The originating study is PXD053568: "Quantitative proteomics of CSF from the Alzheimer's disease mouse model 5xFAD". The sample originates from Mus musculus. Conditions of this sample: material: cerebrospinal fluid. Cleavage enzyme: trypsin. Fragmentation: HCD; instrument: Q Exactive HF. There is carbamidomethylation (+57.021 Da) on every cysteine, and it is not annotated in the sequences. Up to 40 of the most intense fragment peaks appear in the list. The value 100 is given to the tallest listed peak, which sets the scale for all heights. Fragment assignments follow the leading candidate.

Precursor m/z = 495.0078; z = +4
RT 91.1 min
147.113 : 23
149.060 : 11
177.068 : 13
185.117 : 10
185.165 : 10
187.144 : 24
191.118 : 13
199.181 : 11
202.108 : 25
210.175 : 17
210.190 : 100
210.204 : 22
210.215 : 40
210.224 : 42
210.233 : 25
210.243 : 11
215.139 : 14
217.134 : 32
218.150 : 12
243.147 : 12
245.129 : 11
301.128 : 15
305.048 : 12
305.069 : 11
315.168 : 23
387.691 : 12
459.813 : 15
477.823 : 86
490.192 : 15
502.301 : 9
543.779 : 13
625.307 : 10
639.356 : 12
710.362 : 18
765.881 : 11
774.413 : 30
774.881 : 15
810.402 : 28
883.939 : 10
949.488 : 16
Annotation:
ion	m/z
y(1)	147.113
y(2)	218.150
y(5)	502.301
y(9)^2+	543.779
y(10)^2+	625.307
y(6)	639.356
y(12)^2+	710.362
y(13)-18^2+	765.881
y(13)^2+	774.881
y(14)^2+	810.402
y(15)^2+	883.939
y(8)	949.488
Match: LPFAEGLYHFYHNGLAK (confidence 0.99)
Mods: none
Elemental formula: C96H133N23O23
Monoisotopic mass: 1975.9945 Da
Bond coverage: 11 of 16
Protein match: Neuroendocrine convertase 2 (Pcsk2, P21661)
Taxon: Mus musculus
Measured neutral mass: 1976.002 Da
Order taken from the database: L1-P2, G6-L7, F10-Y11, N13-L15